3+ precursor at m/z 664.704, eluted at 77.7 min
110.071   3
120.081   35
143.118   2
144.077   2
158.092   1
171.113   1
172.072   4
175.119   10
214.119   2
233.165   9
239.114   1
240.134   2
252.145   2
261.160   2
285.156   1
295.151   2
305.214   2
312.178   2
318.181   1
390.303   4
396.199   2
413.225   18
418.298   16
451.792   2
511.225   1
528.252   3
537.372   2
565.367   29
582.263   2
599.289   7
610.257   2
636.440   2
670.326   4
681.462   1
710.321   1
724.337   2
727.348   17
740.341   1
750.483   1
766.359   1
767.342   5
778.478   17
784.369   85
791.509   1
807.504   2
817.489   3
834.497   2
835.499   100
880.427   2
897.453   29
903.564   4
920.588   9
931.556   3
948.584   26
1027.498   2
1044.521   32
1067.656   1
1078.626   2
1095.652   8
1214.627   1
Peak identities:
- H immonium, 110.071
- F immonium, 120.081
- internal GI-CO, 143.118
- internal NG-CO, 144.077
- y1-NH3, 158.092
- internal GI, 171.113
- internal NG, 172.072
- y1, 175.119
- internal VN, 214.119
- internal IF-CO, 233.165
- internal TH, 239.114
- internal IF, 261.160
- internal NGI, 285.156
- y2-NH3, 295.151
- cleaved tag, 305.214
- y2, 312.178
- internal GIF, 318.181
- a1, 390.303
- y3-NH3, 396.199
- y3, 413.225
- b1, 418.298
- y4-NH3, 511.225
- y4, 528.252
- a2, 537.372
- b2, 565.367
- y5-NH3, 582.263
- y5, 599.289
- a3, 636.440
- y6, 670.326
- y7-NH3, 710.321
- y7, 727.348
- a4, 750.483
- y8-H2O, 766.359
- y8-NH3, 767.342
- b4, 778.478
- y8, 784.369
- a5, 807.504
- b5-H2O, 817.489
- b5, 835.499
- y9-NH3, 880.427
- y9, 897.453
- a6, 920.588
- b6-NH3, 931.556
- b6, 948.584
- y10-NH3, 1027.498
- y10, 1044.521
- a7, 1067.656
- b7-NH3, 1078.626
- b7, 1095.652
- y12, 1214.627
ID: (+304.21)-IFVNGIFIGGAADTHR
Match confidence: near certain, 99%
Other contenders: none
Modified residues: a TMTpro tag on the N-terminus | Chemical formula: C85[13C]7H143N23[15N]2O24 | Backbone bonds with an ion: 14 of 15 | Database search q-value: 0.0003 | Species: Rattus norvegicus

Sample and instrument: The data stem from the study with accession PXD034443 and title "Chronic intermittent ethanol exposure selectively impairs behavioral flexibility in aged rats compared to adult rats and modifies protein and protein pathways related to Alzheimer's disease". Organism of origin: Rattus norvegicus. Recorded for this sample: material: hippocampus; time: aged (70 weeks old at start); tmt mix: ethanol gavage and water gavage rats; fraction: 18. Proteolytic enzyme: trypsin. Recorded on Q Exactive HF.